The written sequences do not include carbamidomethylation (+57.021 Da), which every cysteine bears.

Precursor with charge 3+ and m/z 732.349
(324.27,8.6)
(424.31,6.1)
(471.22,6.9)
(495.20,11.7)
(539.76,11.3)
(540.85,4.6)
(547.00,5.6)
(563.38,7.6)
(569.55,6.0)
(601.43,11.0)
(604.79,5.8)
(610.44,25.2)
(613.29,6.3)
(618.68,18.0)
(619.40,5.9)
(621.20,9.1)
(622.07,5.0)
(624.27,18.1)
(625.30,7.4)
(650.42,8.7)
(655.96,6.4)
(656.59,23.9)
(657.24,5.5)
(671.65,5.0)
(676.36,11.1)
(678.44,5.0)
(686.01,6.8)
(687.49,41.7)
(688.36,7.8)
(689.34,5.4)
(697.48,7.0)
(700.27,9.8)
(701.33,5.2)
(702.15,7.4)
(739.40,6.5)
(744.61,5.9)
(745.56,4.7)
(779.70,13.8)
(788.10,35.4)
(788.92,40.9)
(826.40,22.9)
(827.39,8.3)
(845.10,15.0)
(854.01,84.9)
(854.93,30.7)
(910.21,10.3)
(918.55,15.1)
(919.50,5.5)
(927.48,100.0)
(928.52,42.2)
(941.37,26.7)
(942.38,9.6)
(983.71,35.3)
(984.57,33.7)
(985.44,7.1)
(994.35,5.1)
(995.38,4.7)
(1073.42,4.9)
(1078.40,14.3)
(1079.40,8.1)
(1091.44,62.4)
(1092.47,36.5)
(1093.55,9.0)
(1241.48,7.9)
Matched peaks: 424.31 is y4 | 495.20 is y5 | 624.27 is y6 | 739.40 is y7 | 826.40 is y8 | 941.37 is y9 | 1078.40 is y10 | 539.76 is y10^2+ | 1241.48 is y11 | 621.20 is y11^2+ | 687.49 is y12^2+ | 788.10 is y14^2+ | 854.01 is y15^2+ | 927.48 is y16^2+ | 983.71 is y17^2+ | 656.59 is y17^3+ | 918.55 is y16-18^2+ | 676.36 is b11-18^2+ | 618.68 is y16^3+ or b10-18^2+ | 625.30 is y6 isotope | 827.39 is y8 isotope | 942.38 is y9 isotope | 1079.40 is y10 isotope
Sequence: EVIFMSDK(+4.03)YHDSDEATAAR(+6.02)
Reliability: near certain
Modifications: a SILAC label on K8 and a heavy SILAC label on R19; Formula: C87[13C]6H137[2H]4N25O34S; Theoretical neutral mass: 2194.0246 Da; Share of listed intensity explained: 51%; Bond coverage: 13 of 18; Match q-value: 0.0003; From protein: Deoxycytidylate deaminase (DCTD, P32321); Taxon: Homo sapiens; Measured neutral mass: 2194.025 Da; Order not shown by the fragments: E1-V2, S6-D7, T16-R19

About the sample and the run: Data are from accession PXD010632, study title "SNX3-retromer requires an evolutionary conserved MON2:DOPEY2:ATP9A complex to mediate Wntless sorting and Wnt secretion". Origin (species): Homo sapiens. Sample conditions: strain: RPE-1; material: cell lysate; extract: GFP nanotrap immunoprecipitation; silac channels: GFP (light), GFP-SNX3 (medium), GFP-SNX12 (heavy). The enzyme used for digestion was trypsin. MS instrument: LTQ Orbitrap Velos | fragmentation: CID. Fragment masses are of low resolution, good to about 0.5 m/z.